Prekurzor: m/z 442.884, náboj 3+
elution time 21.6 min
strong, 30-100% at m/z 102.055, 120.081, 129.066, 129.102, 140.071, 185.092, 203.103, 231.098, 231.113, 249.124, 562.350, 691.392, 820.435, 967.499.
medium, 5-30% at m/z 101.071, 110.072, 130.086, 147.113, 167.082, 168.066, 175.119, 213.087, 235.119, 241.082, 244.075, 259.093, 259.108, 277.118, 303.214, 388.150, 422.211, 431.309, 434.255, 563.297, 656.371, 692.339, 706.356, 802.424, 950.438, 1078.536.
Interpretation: TEEFEEMKRK
P(correct): 99%
Elemental formula: C56H91N15O20S
Matched intensity: 67%
Backbone bonds with an ion: 8 of 9
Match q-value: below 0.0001
Neutral mass: 1325.630 Da
Fragment assignments: 102.055 is Imm-E | 120.081 is Imm-F | 129.102 is y1-H2O | 130.086 is y1-NH3 | 147.113 is y1 | 203.103 is a2 | 213.087 is b2-H2O | 231.098 is b2 | 241.082 is EE-H2O internal | 249.124 is EF-CO internal | 259.093 is EE internal | 259.108 is EF-H2O internal | 277.118 is EF internal | 303.214 is y2 | 431.309 is y3 | 562.350 is y4 | 691.392 is y5 | 802.424 is y6-H2O | 820.435 is y6 | 967.499 is y7 | 1078.536 is y8-H2O

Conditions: Sample origin: Schistosoma mansoni. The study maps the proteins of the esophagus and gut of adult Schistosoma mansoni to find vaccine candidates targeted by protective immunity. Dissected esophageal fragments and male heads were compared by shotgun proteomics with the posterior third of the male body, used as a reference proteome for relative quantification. Sample conditions: material: esophageal fragment; time: adult, 45 days after mouse infection. Peptides were produced with trypsin as the protease.